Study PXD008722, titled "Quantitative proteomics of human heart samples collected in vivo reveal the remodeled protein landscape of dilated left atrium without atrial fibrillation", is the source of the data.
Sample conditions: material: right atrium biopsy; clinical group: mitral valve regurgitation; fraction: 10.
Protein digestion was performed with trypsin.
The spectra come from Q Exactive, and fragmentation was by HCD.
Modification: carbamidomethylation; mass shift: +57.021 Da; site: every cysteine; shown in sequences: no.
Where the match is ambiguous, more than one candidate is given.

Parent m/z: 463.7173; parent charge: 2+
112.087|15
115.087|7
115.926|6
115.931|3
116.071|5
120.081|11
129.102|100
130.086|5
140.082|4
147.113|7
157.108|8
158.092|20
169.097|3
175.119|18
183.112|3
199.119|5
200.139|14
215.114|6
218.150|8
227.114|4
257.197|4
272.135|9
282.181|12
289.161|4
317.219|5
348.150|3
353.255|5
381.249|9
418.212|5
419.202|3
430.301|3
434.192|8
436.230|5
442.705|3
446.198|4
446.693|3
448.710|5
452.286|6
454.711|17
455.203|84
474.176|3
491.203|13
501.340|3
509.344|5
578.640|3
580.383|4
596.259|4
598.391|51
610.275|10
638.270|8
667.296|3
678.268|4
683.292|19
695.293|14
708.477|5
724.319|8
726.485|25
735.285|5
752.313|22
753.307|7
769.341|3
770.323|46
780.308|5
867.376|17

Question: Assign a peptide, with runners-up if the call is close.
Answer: RSSCFGGR (0.99)

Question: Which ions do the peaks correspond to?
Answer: imm. R-NH3 = 112.087, imm. F = 120.081, y1-H2O = 157.108, y1-NH3 = 158.092, y1 = 175.119, y2-NH3 = 215.114, b2-NH3 = 227.114, y3-NH3 = 272.135, y3 = 289.161, b6 2+ = 348.150, y4-NH3 = 419.202, y4 = 436.230, precursor-H2O 2+ = 454.711, precursor-NH3 2+ = 455.203, b4-NH3 = 474.176, b4 = 491.203, y5 = 596.259, a5 = 610.275, b5 = 638.270, a6 = 667.296, b6-NH3 = 678.268, y6 = 683.292, b6 = 695.293, a7 = 724.319, b7-NH3 = 735.285, b7 = 752.313, y7 = 770.323
Further peaks fit a co-eluting peptide: AKKPALVAK/2 at m/z 463.31, with y1 = 147.113, b2 = 200.139, y2 = 218.150, y3 = 317.219, y4 = 430.301, y5 = 501.340, y6 = 598.391, b7 = 708.477, y7 = 726.485